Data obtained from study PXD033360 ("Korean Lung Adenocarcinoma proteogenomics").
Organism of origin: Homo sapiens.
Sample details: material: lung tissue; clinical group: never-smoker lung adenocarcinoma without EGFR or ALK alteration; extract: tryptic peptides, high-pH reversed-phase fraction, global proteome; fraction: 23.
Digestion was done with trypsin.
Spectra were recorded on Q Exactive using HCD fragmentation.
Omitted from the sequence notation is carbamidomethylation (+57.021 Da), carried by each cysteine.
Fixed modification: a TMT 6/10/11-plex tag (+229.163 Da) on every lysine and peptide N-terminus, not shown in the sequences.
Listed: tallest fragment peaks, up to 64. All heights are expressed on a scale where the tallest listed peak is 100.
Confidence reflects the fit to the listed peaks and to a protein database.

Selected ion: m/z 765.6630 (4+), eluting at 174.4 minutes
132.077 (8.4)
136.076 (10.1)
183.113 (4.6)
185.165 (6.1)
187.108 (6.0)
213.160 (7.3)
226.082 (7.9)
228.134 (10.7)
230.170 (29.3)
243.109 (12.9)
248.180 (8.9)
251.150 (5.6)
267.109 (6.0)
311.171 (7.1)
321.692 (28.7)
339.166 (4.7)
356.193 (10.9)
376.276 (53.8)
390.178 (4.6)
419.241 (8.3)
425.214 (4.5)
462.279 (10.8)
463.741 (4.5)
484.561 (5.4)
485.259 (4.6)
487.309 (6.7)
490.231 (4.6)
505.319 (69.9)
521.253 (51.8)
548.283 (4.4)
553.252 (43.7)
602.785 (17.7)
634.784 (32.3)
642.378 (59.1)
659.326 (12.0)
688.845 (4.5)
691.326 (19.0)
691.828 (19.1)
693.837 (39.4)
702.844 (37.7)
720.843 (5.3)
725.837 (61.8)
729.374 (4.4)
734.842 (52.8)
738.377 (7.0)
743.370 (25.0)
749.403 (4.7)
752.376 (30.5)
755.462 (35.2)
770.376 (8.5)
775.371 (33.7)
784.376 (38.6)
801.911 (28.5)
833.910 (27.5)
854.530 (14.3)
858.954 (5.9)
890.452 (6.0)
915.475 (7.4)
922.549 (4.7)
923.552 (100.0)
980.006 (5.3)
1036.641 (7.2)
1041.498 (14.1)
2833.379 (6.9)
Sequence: unassigned
Precursor neutral mass: 3058.623 Da